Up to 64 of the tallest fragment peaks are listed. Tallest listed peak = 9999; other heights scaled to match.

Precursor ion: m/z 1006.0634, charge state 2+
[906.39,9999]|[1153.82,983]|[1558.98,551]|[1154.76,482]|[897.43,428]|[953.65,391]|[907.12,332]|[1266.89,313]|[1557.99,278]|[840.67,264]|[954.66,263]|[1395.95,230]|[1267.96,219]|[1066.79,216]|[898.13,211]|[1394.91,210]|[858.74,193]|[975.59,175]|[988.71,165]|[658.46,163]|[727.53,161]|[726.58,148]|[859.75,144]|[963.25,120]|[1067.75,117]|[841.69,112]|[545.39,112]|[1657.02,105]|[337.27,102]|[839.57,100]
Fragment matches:
| m/z | ion |
|---|---|
| 726.58 | y(6)+ |
| 839.57 | y(7)+ +L |
| 953.65 | y(8)+ +N |
| 1066.79 | y(9)+ +L |
| 1153.82 | y(10)+ +S |
| 1266.89 | y(11)+ +I |
| 1394.91 | y(12)+ +Q |
| 1557.99 | y(13)+ +Y |
| 906.39 | y(16)++ +PGV |
| 727.53 | b(7)-H2O+ |
| 840.67 | b(8)-H2O+ |
| 954.66 | y(8)+ iso1 |
| 1067.75 | y(9)+ iso1 |
| 1395.95 | y(12)+ iso1 |
Putative peptide: SLPGVYQISLNLLESELK[Label:13C(6)15N(2)] (near certain)
Molecular formula: C85[13C]6H151N19[15N]2O29; Precursor mass error: -0.3 ppm; Precursor neutral mass: 2010.112 Da

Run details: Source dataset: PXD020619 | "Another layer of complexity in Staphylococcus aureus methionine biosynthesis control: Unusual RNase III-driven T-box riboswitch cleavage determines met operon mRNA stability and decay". The sample comes from Staphylococcus aureus subsp. aureus str. Newman. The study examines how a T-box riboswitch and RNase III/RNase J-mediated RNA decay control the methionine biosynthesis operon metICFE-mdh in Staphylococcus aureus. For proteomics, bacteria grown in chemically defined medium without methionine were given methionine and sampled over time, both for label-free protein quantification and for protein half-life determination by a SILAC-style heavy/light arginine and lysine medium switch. Recorded for this sample: strain: Newman; material: cells; medium: chemically defined medium without methionine; treatment: methionine addition after methionine deprivation; dose: 10 mM methionine. Enzyme: trypsin. The fragment scans are low resolution (about ±0.5 m/z).